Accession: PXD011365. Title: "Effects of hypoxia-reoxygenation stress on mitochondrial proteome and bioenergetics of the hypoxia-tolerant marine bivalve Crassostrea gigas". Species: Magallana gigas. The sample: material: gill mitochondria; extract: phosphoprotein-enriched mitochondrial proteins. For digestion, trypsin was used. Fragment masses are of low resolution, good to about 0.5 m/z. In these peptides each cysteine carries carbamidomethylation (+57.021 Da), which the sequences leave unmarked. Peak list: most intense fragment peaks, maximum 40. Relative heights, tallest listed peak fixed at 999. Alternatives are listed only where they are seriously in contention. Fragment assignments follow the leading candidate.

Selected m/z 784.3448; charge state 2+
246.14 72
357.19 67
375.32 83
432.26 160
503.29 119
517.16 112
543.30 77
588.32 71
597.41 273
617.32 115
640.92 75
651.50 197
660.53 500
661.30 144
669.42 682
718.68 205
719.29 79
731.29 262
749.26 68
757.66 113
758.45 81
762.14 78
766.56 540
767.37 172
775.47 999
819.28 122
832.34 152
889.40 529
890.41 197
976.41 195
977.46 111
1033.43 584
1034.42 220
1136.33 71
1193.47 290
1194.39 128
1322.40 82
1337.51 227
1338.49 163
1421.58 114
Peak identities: y_2 (246.14); y_4 (432.26); y_5 (503.29); y_6 (617.32); y_7 (731.29); y_8 (832.34); y_9 (889.40); y_10 (976.41); y_11 (1033.43); y_12^2 (597.41); y_13^2 (640.92); y_14 (1337.51); y_14^2 (669.42); y_15^2 (718.68); b_12 (1136.33); b_14 (1322.40); b_15 (1421.58); y_12-H2O^2 (588.32); y_14-H2O^2 (660.53); b_5-H2O (517.16); b_9-H2O (819.28); y_3 or b_4 (375.32); y_12 or b_13 (1193.47); prec-H2O^2 (775.47); y_9 13C (890.41); y_10 13C (977.46); y_11 13C (1034.42); y_14 13C (1338.49)
Top candidate: MVGSCGSGTNNAGEVK
How sure: 99%
PTMs: only the fixed ones
Share of listed intensity explained: 80%
Bonds covered: 14 of 15
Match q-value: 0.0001
Residues whose order the peaks leave open: G13-E14